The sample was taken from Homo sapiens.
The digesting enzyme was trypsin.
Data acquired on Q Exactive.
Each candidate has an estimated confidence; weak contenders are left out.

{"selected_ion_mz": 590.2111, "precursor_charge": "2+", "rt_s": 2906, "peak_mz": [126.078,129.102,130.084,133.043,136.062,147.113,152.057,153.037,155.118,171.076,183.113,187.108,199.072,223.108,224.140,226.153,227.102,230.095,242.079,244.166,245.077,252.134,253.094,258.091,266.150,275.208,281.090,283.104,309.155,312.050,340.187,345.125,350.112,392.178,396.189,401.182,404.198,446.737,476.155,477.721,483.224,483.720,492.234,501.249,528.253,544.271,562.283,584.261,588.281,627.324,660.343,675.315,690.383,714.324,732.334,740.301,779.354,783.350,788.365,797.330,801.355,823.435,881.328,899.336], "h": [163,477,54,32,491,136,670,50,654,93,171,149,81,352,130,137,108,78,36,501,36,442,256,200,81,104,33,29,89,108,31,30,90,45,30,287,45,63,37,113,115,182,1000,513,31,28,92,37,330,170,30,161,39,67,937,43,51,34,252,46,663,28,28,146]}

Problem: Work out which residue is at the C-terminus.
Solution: Lysine (K)

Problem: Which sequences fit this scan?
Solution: S[Phospho]LS[Phospho]GSSPC[Carbamidomethyl]PK
Confidence in the match: 99%

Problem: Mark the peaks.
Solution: y1 147.113 | y2 244.166 | y3 404.198 | y4 501.249 | y5 588.281 | y6 675.315 | y7 732.334 | y8 899.336 | b2 281.090 | y1-H2O 129.102 | y2-H2O 226.153 | y7-H2O 714.324 | y8-H3PO4 801.355 | y8-H2O 881.328 | y8-H3PO4^2 401.182 | b2-H3PO4 183.113 | b3-H3PO4 350.112 | a2 253.094 | internal SPC[Carbamidomethyl] 345.125 | imm. C(cam) 133.043

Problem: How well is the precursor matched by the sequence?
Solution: Calc. m/z 590.2113, error -0.3 ppm.

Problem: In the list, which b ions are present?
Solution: b2.